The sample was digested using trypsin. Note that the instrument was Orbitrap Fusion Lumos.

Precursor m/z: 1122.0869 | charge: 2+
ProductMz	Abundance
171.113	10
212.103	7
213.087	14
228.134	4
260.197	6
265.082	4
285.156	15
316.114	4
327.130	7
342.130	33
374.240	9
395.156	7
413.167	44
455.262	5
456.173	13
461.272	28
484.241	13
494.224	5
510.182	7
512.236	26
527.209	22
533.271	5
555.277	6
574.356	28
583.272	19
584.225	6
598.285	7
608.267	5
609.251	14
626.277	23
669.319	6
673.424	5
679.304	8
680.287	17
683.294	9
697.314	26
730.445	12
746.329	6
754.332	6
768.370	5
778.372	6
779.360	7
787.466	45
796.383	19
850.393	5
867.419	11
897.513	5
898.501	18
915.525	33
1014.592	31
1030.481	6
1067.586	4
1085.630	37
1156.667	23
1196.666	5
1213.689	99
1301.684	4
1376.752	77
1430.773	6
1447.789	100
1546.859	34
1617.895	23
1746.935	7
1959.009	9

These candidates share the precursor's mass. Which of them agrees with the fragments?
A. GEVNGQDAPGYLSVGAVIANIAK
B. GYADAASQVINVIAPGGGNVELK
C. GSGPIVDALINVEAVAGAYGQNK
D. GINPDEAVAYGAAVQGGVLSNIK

GINPDEAVAYGAAVQGGVLSNIK, labeled D. Matches (b and y ions) = 0 for A, 1 for B, 0 for C and 25 for D.

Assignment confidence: secure, 99%
Marked peaks: 1447.789 y15 | 1213.689 y13 | 1376.752 y14 | 787.466 y8 | 413.167 PDEA internal | 1085.630 y11 | 1546.859 y16 | 342.130 PDE internal | 915.525 y9 | 1014.592 y10 | 574.356 y5 | 461.272 y4 | 697.314 b7 | 512.236 PDEAV internal | 1156.667 y12 | 1617.895 y17 | 626.277 b6 | 796.383 b8 | 583.272 PDEAVA internal | 898.501 y9-NH3 | 680.287 b7-NH3 | 285.156 b3 | 213.087 PD internal | 609.251 b6-NH3 | 456.173 NPDE internal | 730.445 y7 | 867.419 b9 | 171.113 b2 | 374.240 y3 | 1959.009 y20 | 679.304 b7-H2O | 1746.935 y18 | 327.130 NPD internal | 212.103 NP internal | 779.360 b8-NH3 | 598.285 a6 | 1030.481 b10 | 260.197 y2 | 669.319 a7 | 1430.773 y15-NH3 | 778.372 b8-H2O | 673.424 y6 | 608.267 b6-H2O | 897.513 y9-H2O | 1196.666 y13-NH3 | 850.393 b9-NH3 | 228.134 IN internal | 316.114 DEA internal